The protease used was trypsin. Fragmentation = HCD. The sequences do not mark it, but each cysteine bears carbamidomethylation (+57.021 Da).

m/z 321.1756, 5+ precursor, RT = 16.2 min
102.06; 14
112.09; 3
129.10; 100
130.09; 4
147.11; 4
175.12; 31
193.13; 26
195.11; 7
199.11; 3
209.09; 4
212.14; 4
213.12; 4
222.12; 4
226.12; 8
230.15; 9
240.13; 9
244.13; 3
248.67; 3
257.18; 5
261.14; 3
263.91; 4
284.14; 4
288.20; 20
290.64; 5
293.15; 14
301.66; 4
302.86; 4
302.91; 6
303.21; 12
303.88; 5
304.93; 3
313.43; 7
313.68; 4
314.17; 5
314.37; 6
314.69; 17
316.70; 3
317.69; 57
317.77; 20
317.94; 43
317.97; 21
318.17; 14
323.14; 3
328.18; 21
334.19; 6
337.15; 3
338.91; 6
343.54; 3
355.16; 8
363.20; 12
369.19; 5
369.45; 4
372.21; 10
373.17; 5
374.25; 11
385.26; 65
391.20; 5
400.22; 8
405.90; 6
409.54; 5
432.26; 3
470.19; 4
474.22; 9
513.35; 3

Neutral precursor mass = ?
1600.842 Da. Working: subtract the proton mass 1.00728 from the m/z, then multiply by 5.

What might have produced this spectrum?
KTKEDEKDDKPIR (99%)

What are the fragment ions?
175.12 is y1 | 288.20 is y2 | 385.26 is y3 | 193.13 is y3++ | 513.35 is y4 | 257.18 is y4++ | 314.69 is y5++ | 372.21 is y6++ | 334.19 is y8+++ | 230.15 is b2 | 301.66 is b5++ | 248.67 is y4-NH3++ | 363.20 is y6-H2O++ | 212.14 is b2-H2O | 213.12 is b2-NH3 | 293.15 is b5-NH3++ | 317.77 is precursor-NH3^5 | 355.16 is int KED-H2O | 373.17 is int KED | 474.22 is int TKED | 102.06 is immonium E | 112.09 is immonium R-NH3 | 317.97 is precursor-NH3^5 isotope | 318.17 is precursor-NH3^5 2nd isotope

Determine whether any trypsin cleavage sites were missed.
3 found, after K1, K3 and K7.

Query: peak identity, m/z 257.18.
The peak at m/z 257.18 is assigned to y4++, which represents the last 4 residues (KPIR), charge 2+.

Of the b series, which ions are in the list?
b2 and b5.